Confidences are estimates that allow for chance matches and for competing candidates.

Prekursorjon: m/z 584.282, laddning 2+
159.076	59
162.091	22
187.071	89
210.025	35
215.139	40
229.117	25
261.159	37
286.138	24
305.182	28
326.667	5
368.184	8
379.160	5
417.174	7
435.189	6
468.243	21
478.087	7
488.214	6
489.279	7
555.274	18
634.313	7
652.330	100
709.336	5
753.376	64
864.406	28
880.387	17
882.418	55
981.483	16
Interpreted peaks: 305.182 y3 | 468.243 y4 | 555.274 y5 | 652.330 y6 | 326.667 y6^2 | 753.376 y7 | 882.418 y8 | 981.483 y9 | 187.071 b2 | 286.138 b3 | 634.313 y6-18 | 368.184 y7-18^2 | 864.406 y8-18 | 159.076 a2 | 229.117 internal VE | 435.189 internal PSYS
Best match: DAVETPSYSAK
Estimated probability: 0.99
Modified residues: none | Chemical formula: C50H78N12O20 | Monoisotopic mass: 1166.5455 Da | Bonds covered: 7 of 10 | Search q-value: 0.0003 | Protein's organism: Salmo salar | Order taken from the database: D1-A2, S9-K11

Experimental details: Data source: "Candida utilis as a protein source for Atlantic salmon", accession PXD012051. The biological source of the sample is Salmo salar. Conditions of this sample: material: blood plasma. The proteins had been digested by trypsin. Data acquired on Q Exactive.